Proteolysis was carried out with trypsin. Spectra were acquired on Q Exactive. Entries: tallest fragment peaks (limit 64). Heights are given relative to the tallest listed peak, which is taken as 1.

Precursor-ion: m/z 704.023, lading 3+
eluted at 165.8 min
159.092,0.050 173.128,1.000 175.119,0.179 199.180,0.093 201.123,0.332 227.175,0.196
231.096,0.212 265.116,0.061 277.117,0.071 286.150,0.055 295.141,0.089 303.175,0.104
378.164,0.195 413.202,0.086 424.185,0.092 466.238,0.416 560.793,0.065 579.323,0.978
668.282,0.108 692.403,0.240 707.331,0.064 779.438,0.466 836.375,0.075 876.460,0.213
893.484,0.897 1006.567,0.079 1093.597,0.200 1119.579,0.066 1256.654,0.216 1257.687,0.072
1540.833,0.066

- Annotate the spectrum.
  {"a2": 173.13, "y4": 579.32, "y7": 893.48, "y6": 779.44, "y3": 466.24, "b2": 201.12, "y5": 692.40, "y10": 1256.65, "y7-NH3": 876.46, "int. TE": 231.10, "y9": 1093.60, "int. IL": 227.18, "int. TEF": 378.16, "y1": 175.12, "y2": 303.18, "int. IL-CO": 199.18, "int. EFF": 424.19, "int. FF": 295.14, "b4-H2O": 413.20, "y8": 1006.57, "b7-H2O": 836.38, "int. EF": 277.12, "b6-H2O": 707.33, "y2-NH3": 286.15}

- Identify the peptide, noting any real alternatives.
  TVTEFFEYSINSILYQR, 0.99